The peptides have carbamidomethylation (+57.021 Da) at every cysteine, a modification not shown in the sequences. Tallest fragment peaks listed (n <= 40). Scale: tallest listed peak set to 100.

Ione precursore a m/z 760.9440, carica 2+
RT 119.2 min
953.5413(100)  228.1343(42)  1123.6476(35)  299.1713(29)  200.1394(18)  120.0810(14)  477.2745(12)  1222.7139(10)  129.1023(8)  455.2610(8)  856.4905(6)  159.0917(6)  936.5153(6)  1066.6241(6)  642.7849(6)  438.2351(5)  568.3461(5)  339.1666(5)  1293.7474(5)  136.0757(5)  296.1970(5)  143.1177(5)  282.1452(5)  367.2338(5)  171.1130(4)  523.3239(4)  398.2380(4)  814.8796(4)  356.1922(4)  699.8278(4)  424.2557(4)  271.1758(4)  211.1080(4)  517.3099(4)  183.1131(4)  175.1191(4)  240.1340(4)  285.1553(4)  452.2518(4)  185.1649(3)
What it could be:
- NLAVGLPPLEQLTR: 99%
Mods: none | Elemental formula: C68H117N19O20 | Calculated monoisotopic mass: 1519.8722 Da | Cleavages seen: 8 of 13 | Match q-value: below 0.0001
What each peak is: 953.5413 y8+; 228.1343 b2+; 1123.6476 y10+; 299.1713 b3+; 200.1394 a2+; 477.2745 y8++; 1222.7139 y11+; 455.2610 b5+; 856.4905 y7+; 936.5153 y8-NH3+; 1066.6241 y9+; 438.2351 b5-NH3+; 568.3461 b6+; 1293.7474 y12+; 143.1177 int(AV-CO); 282.1452 b3-NH3+; 367.2338 int(VGLP); 171.1130 int(AV); 398.2380 b4+; 271.1758 a3+; 211.1080 b2-NH3+; 517.3099 y4+; 175.1191 y1+

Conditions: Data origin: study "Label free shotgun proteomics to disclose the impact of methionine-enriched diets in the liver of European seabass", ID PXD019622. The sample material stems from Dicentrarchus labrax. Recorded for this sample: material: liver; time: 85 days of feeding. Proteins were subjected to digestion with trypsin. Instrument used: Q Exactive.